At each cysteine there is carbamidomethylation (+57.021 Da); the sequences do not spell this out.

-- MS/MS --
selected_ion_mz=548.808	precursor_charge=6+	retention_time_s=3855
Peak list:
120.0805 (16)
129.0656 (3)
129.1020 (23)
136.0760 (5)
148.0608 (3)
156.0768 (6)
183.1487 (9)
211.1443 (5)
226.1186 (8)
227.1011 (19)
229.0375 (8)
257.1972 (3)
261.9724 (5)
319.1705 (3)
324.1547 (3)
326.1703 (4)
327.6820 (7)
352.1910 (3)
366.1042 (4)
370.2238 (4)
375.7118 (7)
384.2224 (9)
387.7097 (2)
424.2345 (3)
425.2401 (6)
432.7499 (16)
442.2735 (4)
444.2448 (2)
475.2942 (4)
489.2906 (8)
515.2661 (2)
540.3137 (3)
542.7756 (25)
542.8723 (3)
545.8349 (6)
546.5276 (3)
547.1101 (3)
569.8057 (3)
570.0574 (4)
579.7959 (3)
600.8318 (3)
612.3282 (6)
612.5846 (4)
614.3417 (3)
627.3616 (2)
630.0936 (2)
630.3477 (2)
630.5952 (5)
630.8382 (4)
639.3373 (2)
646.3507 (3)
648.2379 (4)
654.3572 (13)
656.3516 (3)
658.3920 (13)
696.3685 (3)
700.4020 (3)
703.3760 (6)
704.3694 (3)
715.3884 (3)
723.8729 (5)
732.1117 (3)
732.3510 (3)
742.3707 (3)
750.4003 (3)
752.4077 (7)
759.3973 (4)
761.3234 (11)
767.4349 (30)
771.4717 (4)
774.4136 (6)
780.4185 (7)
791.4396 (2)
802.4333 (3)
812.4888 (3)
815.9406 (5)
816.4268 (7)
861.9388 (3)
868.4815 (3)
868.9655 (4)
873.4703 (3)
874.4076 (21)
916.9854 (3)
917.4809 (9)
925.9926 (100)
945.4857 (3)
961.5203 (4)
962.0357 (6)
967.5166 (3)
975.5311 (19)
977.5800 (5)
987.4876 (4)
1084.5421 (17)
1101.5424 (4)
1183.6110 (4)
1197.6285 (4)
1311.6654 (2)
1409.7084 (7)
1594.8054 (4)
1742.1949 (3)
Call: KPVVSFIAGLTAPPGRRM[Oxidation]GHAGAIIAGGKGGAKE
Est. probability: 60%
Peak identities: [(148.0608, "y1"), (646.3507, "y7"), (703.3760, "y8"), (352.1910, "y8 2+"), (774.4136, "y9"), (387.7097, "y9 2+"), (444.2448, "y10 2+"), (759.3973, "y24 3+"), (658.3920, "b6"), (771.4717, "b7"), (120.0805, "immonium F")]

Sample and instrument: Species sampled: Homo sapiens. The digest was prepared with Lys-N. Spectra were acquired by HCD fragmentation; the instrument was Orbitrap Eclipse.